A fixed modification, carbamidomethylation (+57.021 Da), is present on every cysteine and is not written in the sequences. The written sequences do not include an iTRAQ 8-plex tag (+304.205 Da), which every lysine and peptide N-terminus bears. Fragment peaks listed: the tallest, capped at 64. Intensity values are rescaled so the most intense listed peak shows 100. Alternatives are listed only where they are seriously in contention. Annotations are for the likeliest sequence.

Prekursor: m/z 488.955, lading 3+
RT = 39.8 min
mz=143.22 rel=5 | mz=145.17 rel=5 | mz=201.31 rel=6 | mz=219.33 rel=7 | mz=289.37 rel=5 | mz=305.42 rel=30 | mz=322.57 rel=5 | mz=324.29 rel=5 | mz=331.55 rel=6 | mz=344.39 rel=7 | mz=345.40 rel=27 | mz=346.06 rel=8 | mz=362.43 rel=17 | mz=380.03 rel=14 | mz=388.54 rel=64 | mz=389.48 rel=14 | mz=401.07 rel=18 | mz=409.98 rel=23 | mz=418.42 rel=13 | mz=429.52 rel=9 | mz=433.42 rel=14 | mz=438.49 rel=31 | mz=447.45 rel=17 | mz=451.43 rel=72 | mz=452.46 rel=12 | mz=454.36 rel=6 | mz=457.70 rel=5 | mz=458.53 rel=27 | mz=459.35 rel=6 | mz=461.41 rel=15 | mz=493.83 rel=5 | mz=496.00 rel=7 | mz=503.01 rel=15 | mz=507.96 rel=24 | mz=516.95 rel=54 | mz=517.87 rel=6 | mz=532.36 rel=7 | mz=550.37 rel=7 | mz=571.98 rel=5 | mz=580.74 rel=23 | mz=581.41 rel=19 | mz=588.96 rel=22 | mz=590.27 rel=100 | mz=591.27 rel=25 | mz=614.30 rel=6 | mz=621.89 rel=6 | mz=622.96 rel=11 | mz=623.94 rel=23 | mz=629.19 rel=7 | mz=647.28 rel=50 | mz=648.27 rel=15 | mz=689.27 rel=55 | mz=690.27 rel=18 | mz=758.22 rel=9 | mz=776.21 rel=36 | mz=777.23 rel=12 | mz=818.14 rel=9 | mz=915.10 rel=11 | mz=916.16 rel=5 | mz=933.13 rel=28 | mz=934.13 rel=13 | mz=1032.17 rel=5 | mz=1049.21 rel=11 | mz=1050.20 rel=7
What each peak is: 451.43 y1, 550.37 y2, 647.28 y3, 324.29 y3++, 776.21 y4, 388.54 y4++, 438.49 y5++, 496.00 y6++, 590.27 b3, 689.27 b4, 345.40 b4++, 409.98 b5++, 458.53 b6++, 507.96 b7++, 532.36 y2-H2O, 452.46 y1 13C, 591.27 b3 13C, 648.27 y3 13C, 690.27 b4 13C, 777.23 y4 13C
First choice: GLDVED(-18.01)VK 0.90
PTMs: dehydration on D6
Backbone bonds with an ion: 6 of 7
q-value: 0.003
Precursor neutral mass: 1463.843 Da
Stretches of unproven order: G1-L2

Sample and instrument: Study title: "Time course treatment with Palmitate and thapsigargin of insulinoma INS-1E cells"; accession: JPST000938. Sampled organism(s): Rattus rattus. Recorded for this sample: material: INS-1E insulinoma cells; strain: INS-1E. Digestion protease: trypsin. Fragmentation was carried out by CID, with LTQ Orbitrap Velos as the instrument. Low-resolution MS/MS; allow 0.5 m/z on fragment masses.